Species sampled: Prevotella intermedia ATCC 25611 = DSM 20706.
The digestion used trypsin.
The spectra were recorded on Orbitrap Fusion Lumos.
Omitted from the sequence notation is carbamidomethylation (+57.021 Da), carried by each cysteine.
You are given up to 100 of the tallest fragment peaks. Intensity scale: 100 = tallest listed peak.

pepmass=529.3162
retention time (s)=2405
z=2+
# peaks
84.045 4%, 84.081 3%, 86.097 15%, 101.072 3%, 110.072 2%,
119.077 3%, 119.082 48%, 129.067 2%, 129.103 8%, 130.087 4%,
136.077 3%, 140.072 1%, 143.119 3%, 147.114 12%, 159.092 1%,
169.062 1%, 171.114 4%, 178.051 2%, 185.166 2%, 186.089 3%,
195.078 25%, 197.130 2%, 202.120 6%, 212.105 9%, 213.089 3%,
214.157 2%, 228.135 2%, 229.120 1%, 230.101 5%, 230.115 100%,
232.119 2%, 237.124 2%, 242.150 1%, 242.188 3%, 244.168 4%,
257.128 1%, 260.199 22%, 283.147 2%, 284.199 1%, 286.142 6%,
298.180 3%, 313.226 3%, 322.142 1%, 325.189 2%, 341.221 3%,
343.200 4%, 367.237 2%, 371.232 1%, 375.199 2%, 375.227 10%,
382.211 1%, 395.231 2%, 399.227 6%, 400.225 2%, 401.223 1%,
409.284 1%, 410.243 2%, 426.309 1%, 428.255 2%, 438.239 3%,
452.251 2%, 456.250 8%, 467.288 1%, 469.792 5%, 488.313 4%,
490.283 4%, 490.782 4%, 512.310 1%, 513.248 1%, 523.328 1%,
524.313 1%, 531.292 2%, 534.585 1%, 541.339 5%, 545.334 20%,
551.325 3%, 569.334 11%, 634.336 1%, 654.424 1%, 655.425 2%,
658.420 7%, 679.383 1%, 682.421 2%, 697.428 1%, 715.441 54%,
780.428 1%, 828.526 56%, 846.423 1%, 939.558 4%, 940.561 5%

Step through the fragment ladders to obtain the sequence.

The precursor at m/z 529.3162, charge 2+, has a neutral mass of 1056.618 Da.

y ions, from the C-terminus, starting at water plus a proton (19.018):
y1 147.114: +128.096 = K
y2 260.199: +113.085 = L/I
y3 375.227: +115.028 = D
y4 488.313: +113.086 = L/I
y5 545.334: +57.021 = G
y6 658.420: +113.086 = L/I
y7 715.441: +57.021 = G
y8 828.526: +113.085 = L/I
Delta (MH+ - last y): 229.10 = a gap that may be Q + T (this step gives no order)

b ladder, starting at 1.007 for a proton, read from the N-terminus:
b2 230.115: +229.108 = a gap that may be Q + T (this step gives no order)
b3 343.200: +113.085 = L/I
b4 400.225: +57.025 = G

Together the steps give <229.108>LGLGLDLK, with each open stretch written as its mass. Read L as L or I.

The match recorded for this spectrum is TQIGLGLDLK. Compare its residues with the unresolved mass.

229.108: TQ, 229.106 by calculation
Peptide mass: 1056.618 Da (calculated).

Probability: 99%
Identified fragments:
147.114	y1
260.199	y2
375.227	y3
488.313	y4
545.334	y5
658.420	y6
715.441	y7
828.526	y8
230.115	b2
343.200	b3
400.225	b4
129.103	y1-H2O
130.087	y1-NH3
242.188	y2-H2O
697.428	y7-H2O
939.558	y9-NH3
469.792	y9-H2O++
212.105	b2-H2O
213.089	b2-NH3
325.189	b3-H2O
382.211	b4-H2O
780.428	b8-H2O
202.120	a2
143.119	IG-CO internal
171.114	IG internal
214.157	QI-CO internal
228.135	GLG internal
229.120	LD internal
242.150	QI internal
284.199	IGL internal
286.142	GLD internal
341.221	IGLG internal
399.227	LGLD internal
84.045	imm. Q-NH3
84.081	imm. K-NH3
86.097	imm. L/I
101.072	imm. Q